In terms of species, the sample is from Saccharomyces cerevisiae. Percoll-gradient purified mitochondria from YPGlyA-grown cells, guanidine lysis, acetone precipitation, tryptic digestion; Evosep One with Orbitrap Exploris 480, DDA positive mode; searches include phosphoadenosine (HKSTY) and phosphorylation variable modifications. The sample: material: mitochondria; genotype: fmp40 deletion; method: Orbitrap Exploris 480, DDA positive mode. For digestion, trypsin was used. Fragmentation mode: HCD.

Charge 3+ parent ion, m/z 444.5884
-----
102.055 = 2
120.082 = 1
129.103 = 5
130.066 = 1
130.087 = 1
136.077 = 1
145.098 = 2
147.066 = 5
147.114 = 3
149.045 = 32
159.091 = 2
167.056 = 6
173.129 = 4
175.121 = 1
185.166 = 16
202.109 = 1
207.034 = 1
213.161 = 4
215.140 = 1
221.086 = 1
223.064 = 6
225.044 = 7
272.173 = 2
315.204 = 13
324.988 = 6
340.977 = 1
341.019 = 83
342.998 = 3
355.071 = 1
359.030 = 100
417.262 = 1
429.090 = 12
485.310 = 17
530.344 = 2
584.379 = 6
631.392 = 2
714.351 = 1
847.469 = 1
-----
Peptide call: KGLWSETLNRK
Confidence: 90%
Modified residues: none
Chemical formula: C59H98N18O17
Monoisotopic mass: 1330.7357 Da
Mass error: +5.7 ppm
Bond coverage: 5 of 10
Residues the ladder does not order: K1-W4, S5-E6, N9-R10
Ions assigned:
ion	m/z
E immonium	102.055
y1-H2O	129.103
y1-NH3	130.087
y1	147.114
W immonium	159.091
y3	417.262
y4	530.344
y5	631.392
y7	847.469